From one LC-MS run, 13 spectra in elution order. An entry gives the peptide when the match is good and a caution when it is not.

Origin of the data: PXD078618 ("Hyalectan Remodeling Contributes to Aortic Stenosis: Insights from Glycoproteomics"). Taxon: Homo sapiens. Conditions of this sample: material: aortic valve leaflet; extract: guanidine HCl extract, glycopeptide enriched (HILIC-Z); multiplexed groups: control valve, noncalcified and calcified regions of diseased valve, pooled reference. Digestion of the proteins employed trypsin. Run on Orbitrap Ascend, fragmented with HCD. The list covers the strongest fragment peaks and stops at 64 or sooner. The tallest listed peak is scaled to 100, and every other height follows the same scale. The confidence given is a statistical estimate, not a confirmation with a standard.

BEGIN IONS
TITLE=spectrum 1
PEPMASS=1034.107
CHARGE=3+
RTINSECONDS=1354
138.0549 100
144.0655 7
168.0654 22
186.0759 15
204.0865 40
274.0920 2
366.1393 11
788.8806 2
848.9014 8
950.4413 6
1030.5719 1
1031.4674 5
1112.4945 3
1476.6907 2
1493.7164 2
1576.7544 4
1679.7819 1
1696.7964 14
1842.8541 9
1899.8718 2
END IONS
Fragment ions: no ion series assigned
Possible sequences: no peptide assigned

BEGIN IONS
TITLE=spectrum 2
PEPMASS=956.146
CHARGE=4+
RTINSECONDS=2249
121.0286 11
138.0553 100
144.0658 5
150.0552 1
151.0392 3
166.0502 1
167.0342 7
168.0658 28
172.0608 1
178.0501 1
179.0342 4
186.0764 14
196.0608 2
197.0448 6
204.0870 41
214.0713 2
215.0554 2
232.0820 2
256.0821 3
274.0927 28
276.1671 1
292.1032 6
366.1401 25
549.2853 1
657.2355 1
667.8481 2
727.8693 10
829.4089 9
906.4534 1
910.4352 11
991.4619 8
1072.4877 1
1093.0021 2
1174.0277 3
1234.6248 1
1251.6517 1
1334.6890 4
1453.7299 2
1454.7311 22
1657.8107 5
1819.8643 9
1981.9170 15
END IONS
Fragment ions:
y2: 276.1671
b2: 549.2853
ox HexNAc fragment: 138.0553
ox HexNAc fragment: 144.0658
ox HexNAc-2H2O: 168.0658
ox HexNAc-H2O: 186.0764
ox HexNAc: 204.0870
ox NeuAc-H2O: 274.0927
ox NeuAc: 292.1032
ox HexHexNAc: 366.1401
ox HexHexNAcNeuAc: 657.2355
Y1++: 727.8693
Y2++: 829.4089
Y3++: 910.4352
Y4++: 991.4619
Y5++: 1072.4877
Y0: 1251.6517
Y1: 1454.7311
Y2: 1657.8107
Y3: 1819.8643
Y4: 1981.9170
Possible sequences: {"(+304.21)-EDALN(+2569.90)ETR": 0.90}
Calculated monoisotopic mass: 3820.5474 Da | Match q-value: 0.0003 | Residues whose order the peaks leave open: E1-D2, A3-E6, T7-R8

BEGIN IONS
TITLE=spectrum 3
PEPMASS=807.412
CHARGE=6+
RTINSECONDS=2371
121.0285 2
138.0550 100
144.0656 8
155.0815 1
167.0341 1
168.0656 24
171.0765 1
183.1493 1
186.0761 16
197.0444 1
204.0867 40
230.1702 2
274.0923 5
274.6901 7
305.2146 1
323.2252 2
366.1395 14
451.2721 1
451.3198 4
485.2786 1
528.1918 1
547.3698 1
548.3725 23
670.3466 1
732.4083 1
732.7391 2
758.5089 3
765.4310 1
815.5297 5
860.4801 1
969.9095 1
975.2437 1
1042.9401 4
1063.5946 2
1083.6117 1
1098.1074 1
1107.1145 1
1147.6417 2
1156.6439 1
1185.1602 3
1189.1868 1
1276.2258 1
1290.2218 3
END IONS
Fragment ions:
y1: 451.3198
y2: 548.3725
y2++: 274.6901
y4: 758.5089
y5: 815.5297
b14++: 1083.6117
ox HexNAc fragment: 138.0550
ox HexNAc fragment: 144.0656
ox HexNAc-2H2O: 168.0656
ox HexNAc-H2O: 186.0761
ox HexNAc: 204.0867
ox HexHexNAc: 366.1395
ox Hex2HexNAc: 528.1918
Y0+++: 975.2437
Y1+++: 1042.9401
int(GP): 155.0815
intact tag: 305.2146
Possible sequences: {"(+304.21)-K(+304.21)LHINHNNLTESVGPLPK(+304.21) with an N-glycan of about 1915 Da, composition not settled, taking the precursor as the M+1 isotope peak": 0.90}

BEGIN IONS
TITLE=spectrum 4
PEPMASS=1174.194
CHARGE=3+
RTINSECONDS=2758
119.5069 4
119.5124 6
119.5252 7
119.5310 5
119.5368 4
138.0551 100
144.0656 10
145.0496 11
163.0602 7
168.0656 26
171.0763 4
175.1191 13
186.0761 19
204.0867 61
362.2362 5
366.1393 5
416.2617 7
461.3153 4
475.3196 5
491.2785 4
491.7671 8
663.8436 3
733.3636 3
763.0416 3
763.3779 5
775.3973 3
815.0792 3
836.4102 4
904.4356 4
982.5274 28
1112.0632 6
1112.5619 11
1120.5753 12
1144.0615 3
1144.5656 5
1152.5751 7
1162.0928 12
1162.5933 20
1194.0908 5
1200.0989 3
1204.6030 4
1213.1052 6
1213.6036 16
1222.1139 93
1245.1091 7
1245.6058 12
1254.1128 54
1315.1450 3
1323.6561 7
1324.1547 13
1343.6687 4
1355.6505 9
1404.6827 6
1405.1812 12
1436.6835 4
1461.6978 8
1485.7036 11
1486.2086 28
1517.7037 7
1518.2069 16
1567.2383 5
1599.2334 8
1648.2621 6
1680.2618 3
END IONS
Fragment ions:
y1: 175.1191
y3: 416.2617
y10: 1162.5933
b1: 461.3153
b6: 982.5274
b6++: 491.7671
b8: 1213.6036
b9++: 663.8436
ox HexNAc fragment: 138.0551
ox HexNAc fragment: 144.0656
ox HexNAc-2H2O: 168.0656
ox HexNAc-H2O: 186.0761
ox HexNAc: 204.0867
ox HexHexNAc: 366.1393
Y1+++: 836.4102
Y0++: 1152.5751
Y1++: 1254.1128
Y2++: 1355.6505
Y3++: 1436.6835
Y4++: 1517.7037
Y4++ iso1: 1518.2069
Possible sequences: {"(+304.21)-RGTFTDC(+57.02)ALAN(+1216.42)M(+15.99)TEQIR": 0.90}
Calculated monoisotopic mass: 3519.5552 Da | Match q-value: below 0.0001 | Residues whose order the peaks leave open: G2-D6, A10-E14, Q15-I16

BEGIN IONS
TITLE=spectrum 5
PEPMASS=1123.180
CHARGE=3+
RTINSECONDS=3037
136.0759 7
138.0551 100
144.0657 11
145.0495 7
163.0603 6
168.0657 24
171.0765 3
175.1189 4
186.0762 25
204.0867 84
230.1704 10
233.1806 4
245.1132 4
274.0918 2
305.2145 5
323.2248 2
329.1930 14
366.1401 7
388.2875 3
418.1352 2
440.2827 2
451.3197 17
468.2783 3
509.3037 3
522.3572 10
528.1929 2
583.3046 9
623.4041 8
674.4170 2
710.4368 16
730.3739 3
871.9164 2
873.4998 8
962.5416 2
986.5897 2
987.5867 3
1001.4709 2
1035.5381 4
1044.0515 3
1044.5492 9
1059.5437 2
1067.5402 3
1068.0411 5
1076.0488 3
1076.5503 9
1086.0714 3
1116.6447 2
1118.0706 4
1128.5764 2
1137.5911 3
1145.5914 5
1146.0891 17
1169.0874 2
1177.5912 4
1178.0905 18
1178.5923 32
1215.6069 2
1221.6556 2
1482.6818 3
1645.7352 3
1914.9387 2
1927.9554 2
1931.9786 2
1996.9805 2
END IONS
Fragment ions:
y1: 451.3197
y2: 522.3572
y3: 623.4041
y4: 710.4368
y5: 873.4998
y6: 986.5897
b1: 468.2783
b2: 583.3046
b3: 730.3739
a1: 440.2827
ox HexNAc fragment: 138.0551
ox HexNAc fragment: 144.0657
ox HexNAc-2H2O: 168.0657
ox HexNAc-H2O: 186.0762
ox HexNAc: 204.0867
ox HexHexNAc: 366.1401
ox Hex2HexNAc: 528.1929
Y0++: 1076.0488
Y1++: 1177.5912
imm. Y: 136.0759
intact tag: 305.2145
Possible sequences: {"(+304.21)-YDFN(+1216.42)SSM(+15.99)LYSTAK(+304.21)": 0.90}
Calculated monoisotopic mass: 3366.5080 Da | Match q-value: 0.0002 | Residues whose order the peaks leave open: N4-M7

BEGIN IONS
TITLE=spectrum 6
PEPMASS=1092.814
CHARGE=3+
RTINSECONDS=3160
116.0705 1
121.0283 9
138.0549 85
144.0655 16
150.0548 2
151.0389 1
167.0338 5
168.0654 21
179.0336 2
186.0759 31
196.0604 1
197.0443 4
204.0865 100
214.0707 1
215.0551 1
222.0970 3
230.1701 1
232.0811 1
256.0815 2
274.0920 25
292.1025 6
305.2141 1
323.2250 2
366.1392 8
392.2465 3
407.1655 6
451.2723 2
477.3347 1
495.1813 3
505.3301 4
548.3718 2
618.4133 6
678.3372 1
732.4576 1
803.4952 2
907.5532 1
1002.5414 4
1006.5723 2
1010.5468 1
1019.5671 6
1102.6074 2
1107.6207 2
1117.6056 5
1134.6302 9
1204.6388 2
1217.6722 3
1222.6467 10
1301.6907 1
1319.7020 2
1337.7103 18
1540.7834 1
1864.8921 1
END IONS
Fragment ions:
y1: 116.0705
b1: 392.2465
b2: 505.3301
b3: 618.4133
b4: 732.4576
b5: 803.4952
b7: 1019.5671
b7-NH3: 1002.5414
a2: 477.3347
ox HexNAc fragment: 138.0549
ox HexNAc fragment: 144.0655
ox HexNAc-2H2O: 168.0654
ox HexNAc-H2O: 186.0759
ox HexNAc: 204.0865
ox NeuAc-H2O: 274.0920
ox NeuAc: 292.1025
ox HexHexNAc: 366.1392
Y0: 1134.6302
Y1: 1337.7103
Y2: 1540.7834
Y4: 1864.8921
intact tag: 305.2141
Possible sequences: {"(+304.21)-SIINATDP, glycosylated (about 2142 Da of glycan, composition uncertain)": 0.90}

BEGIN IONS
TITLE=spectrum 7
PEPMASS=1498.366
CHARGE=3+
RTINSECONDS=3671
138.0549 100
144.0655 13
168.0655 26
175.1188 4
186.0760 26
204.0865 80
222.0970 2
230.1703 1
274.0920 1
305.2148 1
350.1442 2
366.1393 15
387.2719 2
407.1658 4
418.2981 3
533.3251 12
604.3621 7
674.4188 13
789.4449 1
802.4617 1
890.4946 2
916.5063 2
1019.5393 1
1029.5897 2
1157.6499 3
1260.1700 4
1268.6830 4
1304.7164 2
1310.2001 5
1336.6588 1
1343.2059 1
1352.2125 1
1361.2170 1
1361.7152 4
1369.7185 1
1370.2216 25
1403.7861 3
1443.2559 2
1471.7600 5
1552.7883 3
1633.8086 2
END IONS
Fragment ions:
y1: 175.1188
y3: 387.2719
y6: 674.4188
y7: 789.4449
y8: 890.4946
y9: 1019.5393
b1: 418.2981
b2: 533.3251
b3: 604.3621
b5: 802.4617
b6: 916.5063
b7: 1029.5897
b8: 1157.6499
b9: 1304.7164
b10: 1403.7861
y12-H2O: 1361.7152
ox HexNAc fragment: 138.0549
ox HexNAc fragment: 144.0655
ox HexNAc-2H2O: 168.0655
ox HexNAc-H2O: 186.0760
ox HexNAc: 204.0865
ox HexHexNAc: 366.1393
Y0++: 1268.6830
Y1++: 1370.2216
Y1+Fuc++: 1443.2559
Y2++: 1471.7600
Y3++: 1552.7883
Y4++: 1633.8086
intact tag: 305.2148
Possible sequences: {"(+304.21)-LDAPTNLQFVNETDSTVLVR, glycosylated (about 1956 Da of glycan, composition uncertain), taking the precursor as the M+1 isotope peak": 0.90}

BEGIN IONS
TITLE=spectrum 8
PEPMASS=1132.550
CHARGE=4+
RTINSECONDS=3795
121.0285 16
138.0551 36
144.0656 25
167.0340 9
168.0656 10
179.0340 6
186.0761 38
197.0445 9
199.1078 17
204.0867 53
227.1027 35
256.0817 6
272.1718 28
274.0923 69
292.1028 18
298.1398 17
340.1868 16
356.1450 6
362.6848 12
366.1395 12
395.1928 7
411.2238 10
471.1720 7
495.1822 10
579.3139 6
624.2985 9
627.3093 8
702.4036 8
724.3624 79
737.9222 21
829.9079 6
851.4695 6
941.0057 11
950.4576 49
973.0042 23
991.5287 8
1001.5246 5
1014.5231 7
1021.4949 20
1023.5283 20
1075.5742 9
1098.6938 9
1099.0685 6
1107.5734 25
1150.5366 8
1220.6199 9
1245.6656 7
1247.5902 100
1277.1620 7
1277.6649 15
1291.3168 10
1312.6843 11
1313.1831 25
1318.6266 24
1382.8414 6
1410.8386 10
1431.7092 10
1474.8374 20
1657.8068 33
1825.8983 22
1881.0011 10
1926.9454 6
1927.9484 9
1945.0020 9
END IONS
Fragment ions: no ion series assigned
Possible sequences: no confident match

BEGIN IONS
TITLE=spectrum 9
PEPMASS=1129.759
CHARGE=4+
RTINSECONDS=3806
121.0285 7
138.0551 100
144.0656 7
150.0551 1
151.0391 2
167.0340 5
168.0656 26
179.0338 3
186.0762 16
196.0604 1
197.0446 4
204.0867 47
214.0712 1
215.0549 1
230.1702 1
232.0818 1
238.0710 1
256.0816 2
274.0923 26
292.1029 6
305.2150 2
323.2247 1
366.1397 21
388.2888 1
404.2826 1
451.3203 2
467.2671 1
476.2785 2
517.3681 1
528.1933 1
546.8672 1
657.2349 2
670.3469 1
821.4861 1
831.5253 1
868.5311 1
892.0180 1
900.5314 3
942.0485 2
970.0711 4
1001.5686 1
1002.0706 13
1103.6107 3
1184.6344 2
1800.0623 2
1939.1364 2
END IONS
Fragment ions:
y1: 451.3203
b1: 404.2826
b2: 517.3681
b5: 831.5253
b6-H2O: 900.5314
ox HexNAc fragment: 138.0551
ox HexNAc fragment: 144.0656
ox HexNAc-2H2O: 168.0656
ox HexNAc-H2O: 186.0762
ox HexNAc: 204.0867
ox NeuAc-H2O: 274.0923
ox NeuAc: 292.1029
ox HexHexNAc: 366.1397
ox Hex2HexNAc: 528.1933
ox HexHexNAcNeuAc: 657.2349
Y1++: 1002.0706
Y2++: 1103.6107
Y3++: 1184.6344
Y0: 1800.0623
intact tag: 305.2150
Possible sequences: {"(+304.21)-VINSLSM(+15.99)GINK(+304.21) carrying about 2716 Da of N-glycan of unsettled composition": 0.90}

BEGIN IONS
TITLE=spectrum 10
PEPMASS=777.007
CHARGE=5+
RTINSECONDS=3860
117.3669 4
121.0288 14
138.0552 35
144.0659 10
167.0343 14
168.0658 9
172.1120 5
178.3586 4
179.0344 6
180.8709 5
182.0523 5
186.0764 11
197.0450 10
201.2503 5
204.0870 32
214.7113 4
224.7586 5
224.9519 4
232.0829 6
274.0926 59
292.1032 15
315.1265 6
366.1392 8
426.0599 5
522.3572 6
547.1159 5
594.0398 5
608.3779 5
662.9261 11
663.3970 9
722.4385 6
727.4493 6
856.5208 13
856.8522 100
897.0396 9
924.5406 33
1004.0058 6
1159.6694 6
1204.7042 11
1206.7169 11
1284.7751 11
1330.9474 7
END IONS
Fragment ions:
y2: 522.3572
y4: 722.4385
y7++: 662.9261
y8++: 727.4493
y11++: 897.0396
b4: 663.3970
ox HexNAc fragment: 138.0552
ox HexNAc fragment: 144.0659
ox HexNAc-2H2O: 168.0658
ox HexNAc-H2O: 186.0764
ox HexNAc: 204.0870
ox NeuAc-H2O: 274.0926
ox NeuAc: 292.1032
ox HexHexNAc: 366.1392
Y0+++: 856.8522
Y1+++: 924.5406
Y0++: 1284.7751
Possible sequences: {"(+304.21)-SATVIPEIEGIK(+304.21)AEAK(+304.21) and O-linked sugar of composition HexNAc2Hex2NeuAc2 (+1312.455 Da), position not fixed by the fragments": 0.90}

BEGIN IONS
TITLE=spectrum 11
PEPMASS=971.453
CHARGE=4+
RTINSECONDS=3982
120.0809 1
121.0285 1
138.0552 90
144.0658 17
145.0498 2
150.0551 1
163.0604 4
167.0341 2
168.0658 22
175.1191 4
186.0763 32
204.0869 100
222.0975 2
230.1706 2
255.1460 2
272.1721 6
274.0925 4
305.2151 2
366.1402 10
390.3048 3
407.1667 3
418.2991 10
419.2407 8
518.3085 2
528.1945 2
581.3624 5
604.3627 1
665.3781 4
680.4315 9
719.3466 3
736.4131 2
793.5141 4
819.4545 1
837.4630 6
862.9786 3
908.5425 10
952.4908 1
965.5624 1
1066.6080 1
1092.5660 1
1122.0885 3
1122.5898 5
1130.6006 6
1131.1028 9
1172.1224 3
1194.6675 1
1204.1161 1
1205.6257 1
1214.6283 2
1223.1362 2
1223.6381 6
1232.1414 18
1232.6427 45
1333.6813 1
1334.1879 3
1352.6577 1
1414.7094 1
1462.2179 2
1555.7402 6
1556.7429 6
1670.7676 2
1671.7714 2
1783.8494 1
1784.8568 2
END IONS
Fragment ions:
y1: 175.1191
y2: 272.1721
y3: 419.2407
y4: 518.3085
y5: 665.3781
y6: 736.4131
y7: 837.4630
y8: 952.4908
y12: 1352.6577
b1: 418.2991
b2: 581.3624
b3: 680.4315
b4: 793.5141
b5: 908.5425
b6: 965.5624
b7: 1066.6080
b8: 1194.6675
y2-NH3: 255.1460
y7-H2O: 819.4545
a1: 390.3048
ox HexNAc fragment: 138.0552
ox HexNAc fragment: 144.0658
ox HexNAc-2H2O: 168.0658
ox HexNAc-H2O: 186.0763
ox HexNAc: 204.0869
ox HexHexNAc: 366.1402
ox Hex2HexNAc: 528.1945
Y0++: 1130.6006
Y1++: 1232.1414
Y2++: 1333.6813
Y3++: 1414.7094
imm. F: 120.0809
intact tag: 305.2151
Y0++ iso1: 1131.1028
Y1++ iso1: 1232.6427
Y2++ iso1: 1334.1879
Possible sequences: {"(+304.21)-IYVLDGTQN(+1622.58)DTAFVFPR": 0.90}
Calculated monoisotopic mass: 3881.7676 Da | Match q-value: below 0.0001 | Residues whose order the peaks leave open: none

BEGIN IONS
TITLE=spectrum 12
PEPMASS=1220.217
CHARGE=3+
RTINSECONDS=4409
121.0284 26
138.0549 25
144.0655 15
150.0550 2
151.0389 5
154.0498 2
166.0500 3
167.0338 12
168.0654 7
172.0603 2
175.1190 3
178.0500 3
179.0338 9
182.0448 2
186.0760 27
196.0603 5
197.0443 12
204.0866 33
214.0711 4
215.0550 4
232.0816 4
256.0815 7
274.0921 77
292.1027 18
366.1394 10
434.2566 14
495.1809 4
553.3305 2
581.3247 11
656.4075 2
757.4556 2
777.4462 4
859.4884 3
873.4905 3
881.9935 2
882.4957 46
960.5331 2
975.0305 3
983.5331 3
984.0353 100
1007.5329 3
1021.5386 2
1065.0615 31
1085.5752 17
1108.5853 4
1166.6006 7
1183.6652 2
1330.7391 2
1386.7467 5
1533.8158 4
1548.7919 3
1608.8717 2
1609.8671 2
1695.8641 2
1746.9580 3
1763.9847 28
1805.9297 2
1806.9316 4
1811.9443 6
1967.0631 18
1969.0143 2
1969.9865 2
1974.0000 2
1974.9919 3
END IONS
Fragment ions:
y1: 175.1190
y6: 656.4075
y7: 757.4556
y11: 1183.6652
y12: 1330.7391
b1: 434.2566
b2: 581.3247
b4: 777.4462
b6: 1007.5329
b7: 1108.5853
a2: 553.3305
ox HexNAc fragment: 138.0549
ox HexNAc fragment: 144.0655
ox HexNAc-2H2O: 168.0654
ox HexNAc-H2O: 186.0760
ox HexNAc: 204.0866
ox NeuAc-H2O: 274.0921
ox NeuAc: 292.1027
ox HexHexNAc: 366.1394
Y0++: 882.4957
Y1++: 984.0353
Y0: 1763.9847
Y1: 1967.0631
Possible sequences: {"(+304.21)-EFPVTETPLVTAR and O-linked sugar of composition HexNAc2Hex2NeuAc4 (+1894.646 Da), position not fixed by the fragments": 0.90}

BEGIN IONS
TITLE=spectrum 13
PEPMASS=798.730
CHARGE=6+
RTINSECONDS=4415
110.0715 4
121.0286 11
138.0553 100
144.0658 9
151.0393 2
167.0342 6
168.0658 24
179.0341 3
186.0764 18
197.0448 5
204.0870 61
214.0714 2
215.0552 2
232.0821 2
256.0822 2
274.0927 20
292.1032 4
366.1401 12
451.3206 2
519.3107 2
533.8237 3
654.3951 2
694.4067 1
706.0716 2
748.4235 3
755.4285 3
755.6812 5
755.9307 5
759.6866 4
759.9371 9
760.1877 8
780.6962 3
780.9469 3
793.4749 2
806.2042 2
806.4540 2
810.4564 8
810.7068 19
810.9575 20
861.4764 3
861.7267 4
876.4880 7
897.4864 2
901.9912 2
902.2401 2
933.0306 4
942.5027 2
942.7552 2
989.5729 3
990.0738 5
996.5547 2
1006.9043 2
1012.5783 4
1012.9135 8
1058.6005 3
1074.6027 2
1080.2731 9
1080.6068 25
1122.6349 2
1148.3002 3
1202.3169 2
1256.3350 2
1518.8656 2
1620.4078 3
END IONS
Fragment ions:
y1: 451.3206
y3: 694.4067
y4: 793.4749
y6: 1058.6005
b2: 519.3107
b4++: 533.8237
b6++: 654.3951
b10++: 876.4880
b11++: 933.0306
b12++: 989.5729
b14+++: 748.4235
b9-NH3++: 810.4564
ox HexNAc fragment: 138.0553
ox HexNAc fragment: 144.0658
ox HexNAc-2H2O: 168.0658
ox HexNAc-H2O: 186.0764
ox HexNAc: 204.0870
ox NeuAc-H2O: 274.0927
ox NeuAc: 292.1032
ox HexHexNAc: 366.1401
Y0++++: 759.6866
Y0+++: 1012.5783
Y1+++: 1080.2731
imm. H: 110.0715
Y0++++ iso1: 759.9371
Y0++++ iso2: 760.1877
b12++ iso1: 990.0738
Y0+++ iso1: 1012.9135
Y1+++ iso1: 1080.6068
Possible sequences: {"(+304.21)-VDK(+304.21)DLQSLEDILHQVEN(+1751.62)K(+304.21)": 0.90}
Calculated monoisotopic mass: 4786.3363 Da | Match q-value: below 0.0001 | Residues whose order the peaks leave open: V1-D2, K3-D4, L5-Q6, S7-D10, H13-Q14, E16-N17